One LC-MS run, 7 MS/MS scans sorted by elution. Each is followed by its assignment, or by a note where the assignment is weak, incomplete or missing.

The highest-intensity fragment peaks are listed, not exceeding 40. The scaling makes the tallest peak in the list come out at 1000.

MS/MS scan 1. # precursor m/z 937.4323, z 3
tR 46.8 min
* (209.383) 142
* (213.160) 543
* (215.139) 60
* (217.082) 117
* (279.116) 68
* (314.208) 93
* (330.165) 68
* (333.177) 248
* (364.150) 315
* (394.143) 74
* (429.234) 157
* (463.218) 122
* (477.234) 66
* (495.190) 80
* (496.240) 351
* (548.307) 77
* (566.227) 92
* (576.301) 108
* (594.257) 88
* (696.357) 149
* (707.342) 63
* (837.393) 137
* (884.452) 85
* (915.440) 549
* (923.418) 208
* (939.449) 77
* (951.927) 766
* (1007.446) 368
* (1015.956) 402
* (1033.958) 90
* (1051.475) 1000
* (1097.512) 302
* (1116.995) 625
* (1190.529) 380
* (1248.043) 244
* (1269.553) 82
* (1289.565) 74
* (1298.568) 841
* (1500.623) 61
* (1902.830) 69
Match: VITDFMAQGGDFTRGN[+0.9840]GTGGESIYGEK as its M+2 isotope 0.90
Monoisotopic mass: 2807.2708 Da
Explained intensity: 88%
Taxon: Synechocystis sp.
Peaks accounted for:
213.16  b2
215.14  int(IT)
217.08  int(TD)
279.12  int(FM)
314.21  b3
330.17  int(ITD)
333.18  y3
364.15  int(TDF)
394.14  int(DFM)
429.23  b4
463.22  int(IYGE)
477.23  int(ITDF)
495.19  int(TDFM)
496.24  y4
548.31  a5
576.30  b5
696.36  y6
707.34  b6
837.39  y16^2+
923.42  y18^2+
939.45  y9
951.93  y19^2+
1007.45  y20-NH3^2+
1015.96  y20^2+
1051.48  y21^2+
1097.51  y11
1117.00  y22^2+
1190.53  y23^2+
1248.04  y24^2+
1269.55  y13
1289.57  y25-H2O^2+
1298.57  y25^2+
1902.83  y19

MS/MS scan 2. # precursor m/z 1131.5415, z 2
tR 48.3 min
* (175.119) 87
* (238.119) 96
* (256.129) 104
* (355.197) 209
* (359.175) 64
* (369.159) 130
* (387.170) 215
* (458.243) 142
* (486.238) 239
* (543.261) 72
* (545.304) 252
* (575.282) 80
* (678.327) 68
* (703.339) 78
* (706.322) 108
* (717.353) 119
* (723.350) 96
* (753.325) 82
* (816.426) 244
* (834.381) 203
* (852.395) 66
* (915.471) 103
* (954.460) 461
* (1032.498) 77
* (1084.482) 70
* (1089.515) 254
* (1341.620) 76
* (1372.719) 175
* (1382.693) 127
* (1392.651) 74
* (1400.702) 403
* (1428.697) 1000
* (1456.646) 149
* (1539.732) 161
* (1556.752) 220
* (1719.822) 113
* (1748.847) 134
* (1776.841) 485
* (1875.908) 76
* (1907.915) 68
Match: MPSAVGYQPT[+27.9949]LGTDVGDLQER 0.85; or another sequence or form 0.15
Monoisotopic mass: 2261.0634 Da
Precursor error: +2.2 ppm
Explained intensity: 69%
Taxon: Synechocystis sp.
Peaks accounted for:
175.12  y1
238.12  int(PSA-H2O)
256.13  int(PSA)
355.20  int(PSAV)
359.18  a4
369.16  b4-H2O
387.17  b4
458.24  a5
486.24  b5
543.26  b6
545.30  y4
575.28  int(PSAVGY)
678.33  a7
706.32  b7
717.35  y6
816.43  y7
834.38  b8
1032.50  y9
1089.52  y10
1428.70  y13
1539.73  y14-NH3
1556.75  y14
1719.82  y15
1776.84  y16
1875.91  y17

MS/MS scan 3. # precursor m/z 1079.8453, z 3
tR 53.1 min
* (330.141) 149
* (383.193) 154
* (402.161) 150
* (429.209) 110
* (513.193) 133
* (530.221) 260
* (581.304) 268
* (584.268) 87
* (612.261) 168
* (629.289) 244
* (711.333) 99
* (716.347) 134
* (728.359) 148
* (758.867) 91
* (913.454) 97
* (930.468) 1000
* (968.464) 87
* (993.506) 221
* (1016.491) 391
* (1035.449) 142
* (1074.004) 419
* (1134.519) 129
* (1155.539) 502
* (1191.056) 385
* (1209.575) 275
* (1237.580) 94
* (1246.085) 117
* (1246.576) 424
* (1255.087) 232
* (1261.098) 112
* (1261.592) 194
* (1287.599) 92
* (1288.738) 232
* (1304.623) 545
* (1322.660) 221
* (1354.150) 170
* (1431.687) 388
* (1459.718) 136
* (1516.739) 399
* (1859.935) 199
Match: GIYPAVDPLDSTSTM[+15.9949]LQ[+0.9840]PSIVGSEHYDTAR 0.45; or another sequence or form 0.55
Peaks accounted for:
1035.45  y9
1134.52  y10
1261.59  y23^2+
1431.69  y13

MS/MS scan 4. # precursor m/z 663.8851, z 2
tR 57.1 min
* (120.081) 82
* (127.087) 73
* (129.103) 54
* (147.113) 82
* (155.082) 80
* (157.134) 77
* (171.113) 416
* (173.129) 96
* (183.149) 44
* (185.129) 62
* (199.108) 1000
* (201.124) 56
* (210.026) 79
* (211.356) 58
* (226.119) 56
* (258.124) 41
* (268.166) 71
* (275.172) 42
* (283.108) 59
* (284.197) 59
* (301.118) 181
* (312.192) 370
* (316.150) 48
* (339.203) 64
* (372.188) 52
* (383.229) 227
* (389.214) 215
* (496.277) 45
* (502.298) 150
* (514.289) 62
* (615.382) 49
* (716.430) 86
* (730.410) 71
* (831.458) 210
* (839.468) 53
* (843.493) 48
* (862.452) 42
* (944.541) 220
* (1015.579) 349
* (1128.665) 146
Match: [+26.0157]-TAIAIDTIINQK 0.85; or another sequence or form 0.15
Monoisotopic mass: 1325.7555 Da
Precursor error: +0.1 ppm
Explained intensity: 73%
Taxon: Synechocystis sp.
Peaks accounted for:
129.10  y1-H2O
147.11  y1
157.13  int(AI-CO)
171.11  a2
185.13  int(AI)
199.11  b2
275.17  y2
284.20  a3
312.19  b3
372.19  y3-NH3
383.23  b4
389.21  y3
502.30  y4
615.38  y5
716.43  y6
831.46  y7
944.54  y8
1015.58  y9
1128.67  y10

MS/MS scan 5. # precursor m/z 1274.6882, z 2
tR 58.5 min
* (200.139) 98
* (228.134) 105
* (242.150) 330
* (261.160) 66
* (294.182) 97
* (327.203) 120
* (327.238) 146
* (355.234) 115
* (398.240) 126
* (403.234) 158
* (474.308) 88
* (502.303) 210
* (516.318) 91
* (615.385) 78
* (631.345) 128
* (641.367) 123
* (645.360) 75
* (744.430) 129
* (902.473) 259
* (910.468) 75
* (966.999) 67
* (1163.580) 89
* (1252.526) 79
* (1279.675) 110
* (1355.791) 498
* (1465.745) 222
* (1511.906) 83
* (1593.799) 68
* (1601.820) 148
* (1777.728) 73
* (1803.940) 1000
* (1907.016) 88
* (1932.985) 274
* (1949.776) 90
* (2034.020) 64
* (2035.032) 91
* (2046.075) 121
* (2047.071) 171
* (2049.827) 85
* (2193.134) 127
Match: VAAIFLEPLQGEGGVRPGDLAYFK as its M+1 isotope 0.90
Monoisotopic mass: 2546.3533 Da
Explained intensity: 69%
Taxon: Synechocystis sp.
Peaks accounted for:
242.15  b3
261.16  int(IF)
294.18  y2
327.24  a4
355.23  b4
403.23  int(AAIF)
474.31  a5
502.30  b5
615.39  b6
631.35  y12-H2O^2+
641.37  y5
744.43  b7
902.47  y17^2+
910.47  y8
967.00  y18^2+
1279.68  y12
1465.75  y14
1593.80  y15
1803.94  y17
1907.02  b19
1932.99  y18
2046.08  y19
2047.07  y19 isotope
2193.13  y20

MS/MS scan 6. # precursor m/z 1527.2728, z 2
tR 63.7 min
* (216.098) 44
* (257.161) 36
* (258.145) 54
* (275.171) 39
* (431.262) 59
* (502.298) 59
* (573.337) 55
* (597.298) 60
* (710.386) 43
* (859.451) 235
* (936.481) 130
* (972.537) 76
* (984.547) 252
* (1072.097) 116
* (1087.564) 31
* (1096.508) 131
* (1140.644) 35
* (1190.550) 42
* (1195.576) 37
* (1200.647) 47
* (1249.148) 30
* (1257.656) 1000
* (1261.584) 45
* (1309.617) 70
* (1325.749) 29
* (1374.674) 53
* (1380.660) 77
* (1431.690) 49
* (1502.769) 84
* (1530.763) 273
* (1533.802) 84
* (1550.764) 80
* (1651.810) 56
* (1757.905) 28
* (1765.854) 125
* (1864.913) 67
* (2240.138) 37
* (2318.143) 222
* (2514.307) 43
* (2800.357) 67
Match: DSTTNPSLITAAAQM[+15.9949]PQYQEIVDSTLLK as its M+2 isotope 0.60; or TYSTNLSQQEIYDITRSDWILGHRR as its M+1 isotope 0.15; or another sequence or form 0.25
Another sequence also explains some of the peaks.
Peaks accounted for (first sequence):
1533.80  y13

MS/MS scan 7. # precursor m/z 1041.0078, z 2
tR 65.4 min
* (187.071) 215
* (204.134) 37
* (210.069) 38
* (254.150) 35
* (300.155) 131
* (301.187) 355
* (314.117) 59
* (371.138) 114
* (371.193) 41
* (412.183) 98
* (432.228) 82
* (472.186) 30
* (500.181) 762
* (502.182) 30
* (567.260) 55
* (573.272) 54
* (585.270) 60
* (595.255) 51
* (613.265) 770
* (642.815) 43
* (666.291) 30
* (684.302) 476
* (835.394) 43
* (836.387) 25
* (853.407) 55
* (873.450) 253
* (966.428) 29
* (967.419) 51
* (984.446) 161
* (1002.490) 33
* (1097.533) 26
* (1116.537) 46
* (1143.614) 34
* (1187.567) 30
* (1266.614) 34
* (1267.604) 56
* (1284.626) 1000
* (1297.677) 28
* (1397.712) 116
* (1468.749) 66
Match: C[+39.9949]GLGELALPANEPGSSIMPGK 0.70; or another sequence or form 0.30
Peaks accounted for:
187.07  int(GE)
204.13  y2
300.16  int(LGE)
301.19  y3
314.12  b3
371.14  b4
371.19  int(GELA)
412.18  int(PANE)
432.23  y4
472.19  a5
500.18  b5
573.27  int(PGSSIM)
585.27  a6
595.26  b6-H2O
613.27  b6
642.82  y13^2+
666.29  b7-H2O
684.30  b7
873.45  y9
1002.49  y10
1116.54  y11
1187.57  y12
1266.61  y13-H2O
1267.60  y13-NH3
1284.63  y13
1397.71  y14
1468.75  y15

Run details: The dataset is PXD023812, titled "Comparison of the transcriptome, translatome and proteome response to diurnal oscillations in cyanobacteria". Material from Synechocystis sp. PCC 6803 substr. GT-I was analysed. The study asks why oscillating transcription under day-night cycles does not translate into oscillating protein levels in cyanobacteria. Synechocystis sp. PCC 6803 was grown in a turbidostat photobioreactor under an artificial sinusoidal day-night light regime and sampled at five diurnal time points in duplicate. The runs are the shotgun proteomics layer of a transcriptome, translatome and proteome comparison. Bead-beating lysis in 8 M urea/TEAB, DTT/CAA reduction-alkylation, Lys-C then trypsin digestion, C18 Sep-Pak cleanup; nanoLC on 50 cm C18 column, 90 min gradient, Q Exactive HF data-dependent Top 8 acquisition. Sample details: strain: PCC 6803 substrain GT-I; material: cells; medium: BG-11; setting: turbidostat photobioreactor, artificial day-night light regime, 7% CO2. The digestion used trypsin. Spectra were acquired by HCD fragmentation; the instrument was Q Exactive HF.